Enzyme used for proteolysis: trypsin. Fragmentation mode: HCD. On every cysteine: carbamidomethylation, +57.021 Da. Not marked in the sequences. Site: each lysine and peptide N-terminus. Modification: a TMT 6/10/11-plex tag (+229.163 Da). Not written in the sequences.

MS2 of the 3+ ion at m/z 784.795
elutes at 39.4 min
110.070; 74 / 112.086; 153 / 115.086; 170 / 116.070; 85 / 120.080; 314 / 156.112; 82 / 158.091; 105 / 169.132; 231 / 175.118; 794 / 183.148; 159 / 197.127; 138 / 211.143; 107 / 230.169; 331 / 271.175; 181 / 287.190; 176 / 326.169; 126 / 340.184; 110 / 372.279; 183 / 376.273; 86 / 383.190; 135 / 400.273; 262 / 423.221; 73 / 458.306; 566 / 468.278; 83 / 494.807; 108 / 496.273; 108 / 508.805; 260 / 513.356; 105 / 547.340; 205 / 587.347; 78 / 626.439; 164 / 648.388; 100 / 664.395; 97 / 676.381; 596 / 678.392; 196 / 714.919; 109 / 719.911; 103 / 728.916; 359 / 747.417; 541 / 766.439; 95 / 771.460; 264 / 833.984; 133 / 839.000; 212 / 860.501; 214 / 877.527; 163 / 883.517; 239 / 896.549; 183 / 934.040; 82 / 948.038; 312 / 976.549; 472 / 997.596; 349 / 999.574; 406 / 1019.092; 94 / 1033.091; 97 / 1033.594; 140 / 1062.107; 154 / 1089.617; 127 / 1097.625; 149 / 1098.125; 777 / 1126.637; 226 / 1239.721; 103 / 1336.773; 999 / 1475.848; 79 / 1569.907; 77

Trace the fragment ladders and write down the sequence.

Precursor m/z 784.795, charge 3+, neutral mass 2351.363 Da.

y ladder, read from the C-terminal end, beginning with water plus a proton (19.018):
y1 175.118: +156.100 = R
y? 458.306: +283.188 = a stretch of undetermined residues
y? 587.347: +129.041 = E
y? 896.549: +309.202 = a stretch of undetermined residues
y? 997.596: +101.047 = T
y? 1126.637: +129.041 = E
y? 1239.721: +113.084 = L/I
y? 1336.773: +97.052 = P
Taking the last y ion from MH+ leaves 1015.60 = a stretch of undetermined residues

b fragments, read from the N-terminus, starting with one proton (1.007):
b1 287.190: +286.183 = G with the terminal +229.16
b2 400.273: +113.083 = L/I
b3 547.340: +147.067 = F
b4 676.381: +129.041 = E
b5 747.417: +71.036 = A
b6 860.501: +113.084 = L/I
b? 1569.907: +709.406 = a stretch of undetermined residues

The complement of y 1336.773 lies 156.10 from b 860.501: R
The complement of y 896.549 lies 113.08 from b 1569.907: L/I
The complement of y 587.347 lies 196.12 from b 1569.907: possibly P + V (order not shown)

These singly charged ions give only part of the sequence: GLFEALRPLETL{196.12}E{283.188}R. Any L could be I.

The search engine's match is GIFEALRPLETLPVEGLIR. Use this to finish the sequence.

Gap 196.12 -> PV (196.121)
Gap 283.188 -> GLI (283.190)
Peptide mass: 2351.378 Da (calculated).

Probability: 0.99
Ion assignments:
  112.086 imm(R-NH3)
  120.080 imm(F)
  158.091 y1-NH3+
  169.132 int(PV-CO)
  175.118 y1+
  183.148 int(PL-CO)
  197.127 int(PV)
  211.143 int(PL)
  230.169 whole tag
  271.175 y2-NH3+
  287.190 b1+
  326.169 int(PVE)
  340.184 int(PLE)
  372.279 a2+
  383.190 int(PVEG)
  400.273 b2+
  458.306 y4+
  496.273 int(PVEGL)
  508.805 b7++
  547.340 b3+
  587.347 y5+
  648.388 a4+
  676.381 b4+
  678.392 b10++
  719.911 b11-H2O++
  728.916 b11++
  747.417 b5+
  766.439 y7-NH3+
  833.984 b13++
  839.000 y15++
  860.501 b6+
  883.517 b14++
  896.549 y8+
  948.038 b15++
  976.549 b16++
  997.596 y9+
  999.574 b7-NH3+
  1033.091 b17++
  1033.594 y18++
  1126.637 y10+
  1239.721 y11+
  1336.773 y12+
  1475.848 y13-NH3+
  1569.907 b12+